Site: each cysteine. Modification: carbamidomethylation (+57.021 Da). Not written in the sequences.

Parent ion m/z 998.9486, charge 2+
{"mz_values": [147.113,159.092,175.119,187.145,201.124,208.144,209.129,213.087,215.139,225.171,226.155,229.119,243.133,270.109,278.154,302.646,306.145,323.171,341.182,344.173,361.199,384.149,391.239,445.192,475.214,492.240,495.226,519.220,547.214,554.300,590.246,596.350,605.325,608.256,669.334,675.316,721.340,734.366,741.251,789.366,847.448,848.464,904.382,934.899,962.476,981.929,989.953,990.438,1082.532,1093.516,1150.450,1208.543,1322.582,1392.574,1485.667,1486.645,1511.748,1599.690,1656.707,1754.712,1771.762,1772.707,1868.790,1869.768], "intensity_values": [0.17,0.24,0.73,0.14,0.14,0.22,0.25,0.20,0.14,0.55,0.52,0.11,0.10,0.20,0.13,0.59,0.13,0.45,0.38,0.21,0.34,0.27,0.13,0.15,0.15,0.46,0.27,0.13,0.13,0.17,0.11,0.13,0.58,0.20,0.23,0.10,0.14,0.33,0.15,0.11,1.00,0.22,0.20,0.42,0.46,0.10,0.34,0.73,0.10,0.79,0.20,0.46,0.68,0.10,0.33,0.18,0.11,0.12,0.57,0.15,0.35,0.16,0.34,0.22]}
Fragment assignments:
| m/z | ion |
|---|---|
| 175.119 | y1 |
| 361.199 | y2 |
| 492.240 | y3 |
| 605.325 | y4 |
| 734.366 | y5 |
| 847.448 | y6 |
| 962.476 | y7 |
| 1093.516 | y8 |
| 1208.543 | y9 |
| 1322.582 | y10 |
| 1485.667 | y11 |
| 1599.690 | y12 |
| 1656.707 | y13 |
| 1771.762 | y14 |
| 1868.790 | y15 |
| 934.899 | y15++ |
| 226.155 | b2 |
| 341.182 | b3 |
| 675.316 | b6 |
| 904.382 | b8 |
| 1150.450 | b10 |
| 1392.574 | b12 |
| 344.173 | y2-NH3 |
| 475.214 | y3-NH3 |
| 1754.712 | y14-NH3 |
| 208.144 | b2-H2O |
| 209.129 | b2-NH3 |
| 323.171 | b3-H2O |
| 495.226 | b5-NH3 |
| 989.953 | precursor-H2O++ |
| 990.438 | precursor-NH3++ |
| 201.124 | internal DL-CO |
| 213.087 | internal PD |
| 215.139 | internal LE-CO |
| 229.119 | internal DL |
| 243.133 | internal LE |
| 270.109 | internal PDG |
| 384.149 | internal PDGN |
| 547.214 | internal PDGNY |
| 159.092 | Imm-W |
Proposed peptides:
* KPDGNYNDMDLELMWR, confident
Formula: C86H129N23O28S2
Theoretical neutral mass: 1995.8819 Da
Intensity explained: 76%
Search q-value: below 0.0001
From protein: Regulator of microtubule dynamics protein 1 (EmuJ_000907600, A0A068Y9G2)
Residues: 27-42
Neutral mass: 1995.883 Da
Order not fixed by the main ion series: none

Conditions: The specimen is from Echinococcus multilocularis. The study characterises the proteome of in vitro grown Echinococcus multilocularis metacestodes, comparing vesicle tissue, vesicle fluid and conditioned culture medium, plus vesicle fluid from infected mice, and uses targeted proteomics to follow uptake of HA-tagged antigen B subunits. Protease: trypsin. Method used for fragmentation: HCD.